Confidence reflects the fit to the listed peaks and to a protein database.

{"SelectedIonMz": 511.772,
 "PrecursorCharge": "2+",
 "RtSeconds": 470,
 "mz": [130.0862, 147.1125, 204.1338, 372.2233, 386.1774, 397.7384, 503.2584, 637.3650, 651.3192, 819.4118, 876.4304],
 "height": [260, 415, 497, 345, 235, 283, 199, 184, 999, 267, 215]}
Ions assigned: 147.11 -> y1 +K, 204.13 -> y2 +G, 372.22 -> y4 +PA, 637.37 -> y7 +PPA, 386.18 -> b3 +NDR, 651.32 -> b6 +PPA, 819.41 -> b8 +PA, 876.43 -> b9 +G, 130.09 -> y1-NH3, 503.26 -> precursor-NH3(2+)
Shortlist:
1. NDRPPAPAGK [high, 85%]
Formula: C43H71N15O14; Calculated mass: 1021.5305 Da; Cleavages seen: 4 of 9; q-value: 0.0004; From protein: Protein-methionine-sulfoxide reductase catalytic subunit MsrP (msrP, Q8XB74); Measured neutral mass: 1021.529 Da; Order not shown by the fragments: N1-R3, P4-A6, P7-A8

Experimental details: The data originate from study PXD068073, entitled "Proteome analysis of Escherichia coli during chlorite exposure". In terms of species, the sample is from Escherichia coli. Enzymatic digestion was performed using trypsin. The instrument in this experiment was Orbitrap Astral.